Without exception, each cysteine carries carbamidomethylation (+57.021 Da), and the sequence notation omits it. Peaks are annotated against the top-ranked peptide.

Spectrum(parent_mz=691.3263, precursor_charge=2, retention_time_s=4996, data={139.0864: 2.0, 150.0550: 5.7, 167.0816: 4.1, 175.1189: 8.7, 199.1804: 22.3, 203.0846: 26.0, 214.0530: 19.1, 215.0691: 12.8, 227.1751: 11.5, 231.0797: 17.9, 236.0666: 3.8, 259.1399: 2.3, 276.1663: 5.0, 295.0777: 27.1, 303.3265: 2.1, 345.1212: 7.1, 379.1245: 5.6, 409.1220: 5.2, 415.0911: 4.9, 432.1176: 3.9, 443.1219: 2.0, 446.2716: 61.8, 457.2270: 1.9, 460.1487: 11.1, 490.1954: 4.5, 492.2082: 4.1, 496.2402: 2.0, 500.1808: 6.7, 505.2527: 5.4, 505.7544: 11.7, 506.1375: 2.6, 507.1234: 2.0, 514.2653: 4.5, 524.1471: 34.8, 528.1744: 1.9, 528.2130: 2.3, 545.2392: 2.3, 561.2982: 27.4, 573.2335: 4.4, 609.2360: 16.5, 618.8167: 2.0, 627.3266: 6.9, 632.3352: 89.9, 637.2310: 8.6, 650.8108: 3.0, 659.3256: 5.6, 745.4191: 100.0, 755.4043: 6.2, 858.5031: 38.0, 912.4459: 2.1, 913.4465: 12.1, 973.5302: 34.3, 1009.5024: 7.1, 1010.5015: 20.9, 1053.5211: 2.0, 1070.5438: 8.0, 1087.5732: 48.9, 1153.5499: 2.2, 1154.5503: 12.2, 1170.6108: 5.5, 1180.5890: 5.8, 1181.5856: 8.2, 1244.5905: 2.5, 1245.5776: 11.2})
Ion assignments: 175.1189 -> y1 +R | 276.1663 -> y2 +T | 446.2716 -> y4 +GL | 561.2982 -> y5 +D | 632.3352 -> y6 +A | 745.4191 -> y7 +I | 858.5031 -> y8 +I | 973.5302 -> y9 +D | 1087.5732 -> y10 +N | 295.0777 -> b2 +M(+15.99)M(+15.99) | 409.1220 -> b3 +N | 524.1471 -> b4 +D | 637.2310 -> b5 +I | 259.1399 -> y2-NH3 | 1070.5438 -> y10-NH3 | 1170.6108 -> y11-CH4SO | 231.0797 -> b2-CH4SO | 345.1212 -> b3-CH4SO | 460.1487 -> b4-CH4SO | 506.1375 -> b4-H2O | 507.1234 -> b4-NH3 | 573.2335 -> b5-CH4SO | 609.2360 -> a5 | 659.3256 -> precursor-CH4SO 2+ | 199.1804 -> II-CO internal | 227.1751 -> II internal | 490.1954 -> M(+15.99)NDI internal
Possible peptides: {"M(+15.99)M(+15.99)NDIIADGLTR": 0.99}
PTMs: oxidation on M1 and oxidation on M2
Formula: C55H96N16O21S2
Calculated mass: 1380.6377 Da
Mass error: +0.2 ppm
Measured neutral mass: 1380.638 Da

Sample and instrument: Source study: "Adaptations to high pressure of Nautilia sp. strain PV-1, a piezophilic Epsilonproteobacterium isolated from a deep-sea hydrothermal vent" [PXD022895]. Source species: Nautilia sp. PV-1. Recorded for this sample: strain: PV-1; material: cells; genome: NZ_CP026530. Enzymatic digestion was performed using trypsin. Run on Q Exactive HF.